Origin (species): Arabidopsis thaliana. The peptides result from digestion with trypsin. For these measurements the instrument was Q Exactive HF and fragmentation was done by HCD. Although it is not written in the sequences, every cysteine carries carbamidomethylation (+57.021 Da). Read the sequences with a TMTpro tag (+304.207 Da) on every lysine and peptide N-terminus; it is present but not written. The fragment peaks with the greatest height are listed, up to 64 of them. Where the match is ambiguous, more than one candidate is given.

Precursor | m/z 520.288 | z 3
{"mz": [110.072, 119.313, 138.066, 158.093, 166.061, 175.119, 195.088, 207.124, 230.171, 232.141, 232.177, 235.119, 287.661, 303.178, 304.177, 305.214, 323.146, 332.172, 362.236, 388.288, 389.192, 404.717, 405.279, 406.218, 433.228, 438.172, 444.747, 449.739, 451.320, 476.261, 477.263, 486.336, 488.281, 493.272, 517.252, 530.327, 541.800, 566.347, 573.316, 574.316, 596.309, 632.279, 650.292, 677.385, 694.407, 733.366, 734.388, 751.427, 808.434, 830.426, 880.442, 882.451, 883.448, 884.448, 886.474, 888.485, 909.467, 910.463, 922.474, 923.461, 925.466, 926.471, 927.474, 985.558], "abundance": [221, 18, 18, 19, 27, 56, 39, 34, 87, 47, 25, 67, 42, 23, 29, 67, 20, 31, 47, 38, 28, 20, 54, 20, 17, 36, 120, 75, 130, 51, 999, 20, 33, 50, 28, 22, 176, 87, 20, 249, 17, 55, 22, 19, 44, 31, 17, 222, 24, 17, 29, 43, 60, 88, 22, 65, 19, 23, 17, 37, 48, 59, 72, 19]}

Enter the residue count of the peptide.
9 residues in total.

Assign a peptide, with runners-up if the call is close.
GDPPHGQDK (99%)

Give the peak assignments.
imm(H) at 110.072, HG internal at 195.088, PH-CO internal at 207.124, PH internal at 235.119, cleaved tag at 305.214, HGQ internal at 323.146, PPH internal at 332.172, b1 at 362.236, PPHG internal at 389.192, b5²⁺ at 404.717, b6²⁺ at 433.228, HGQD internal at 438.172, y5²⁺ at 444.747, y1 at 451.320, b2 at 477.263, y6²⁺ at 493.272, PPHGQ internal at 517.252, y7²⁺ at 541.800, y2 at 566.347, b3 at 574.316, PPHGQD internal at 632.279, y3-NH3 at 677.385, y3 at 694.407, y4 at 751.427, b5 at 808.434, y5 at 888.485

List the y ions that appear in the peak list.
y1, y2, y3, y4, y5, y6 and y7.

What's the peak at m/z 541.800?
m/z: 541.800 | Ion: y7²⁺ | Description: the last 7 residues (PPHGQDK), charge 2+

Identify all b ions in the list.
b1, b2, b3, b5 and b6.